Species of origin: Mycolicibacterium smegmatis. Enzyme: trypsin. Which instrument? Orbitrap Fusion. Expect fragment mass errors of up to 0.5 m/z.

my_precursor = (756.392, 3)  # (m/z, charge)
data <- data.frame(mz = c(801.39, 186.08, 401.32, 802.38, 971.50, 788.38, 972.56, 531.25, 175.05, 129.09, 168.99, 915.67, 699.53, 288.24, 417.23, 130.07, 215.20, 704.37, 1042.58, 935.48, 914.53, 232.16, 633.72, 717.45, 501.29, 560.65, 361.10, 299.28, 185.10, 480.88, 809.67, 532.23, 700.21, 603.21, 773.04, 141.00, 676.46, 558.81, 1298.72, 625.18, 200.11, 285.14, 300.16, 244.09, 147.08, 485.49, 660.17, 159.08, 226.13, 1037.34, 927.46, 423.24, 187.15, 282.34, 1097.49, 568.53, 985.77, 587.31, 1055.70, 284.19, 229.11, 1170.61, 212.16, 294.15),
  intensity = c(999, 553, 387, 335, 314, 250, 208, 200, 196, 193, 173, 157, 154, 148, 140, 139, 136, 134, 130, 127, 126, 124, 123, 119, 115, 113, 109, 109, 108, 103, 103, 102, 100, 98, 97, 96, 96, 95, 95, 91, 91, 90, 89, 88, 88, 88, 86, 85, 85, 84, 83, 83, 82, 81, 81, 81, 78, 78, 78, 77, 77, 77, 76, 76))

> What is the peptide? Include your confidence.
{"ANITTDKPQGAGAAGLPTADELR": 0.99}

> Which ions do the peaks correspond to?
175.05 -> y1+, 186.08 -> b2+, 288.24 -> y2+, 299.28 -> b3+, 401.32 -> y7++, 417.23 -> y3+, 485.49 -> b9++, 501.29 -> b5+, 532.23 -> y4+, 603.21 -> y5+, 704.37 -> y6+, 801.39 -> y7+, 802.38 -> y7+ iso1, 914.53 -> y8+, 971.50 -> y9+, 972.56 -> y9+ iso1, 1042.58 -> y10+, 1097.49 -> b11+, 1170.61 -> y12+, 1298.72 -> y14+

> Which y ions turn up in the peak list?
y1, y2, y3, y4, y5, y6, y7, y8, y9, y10, y12 and y14.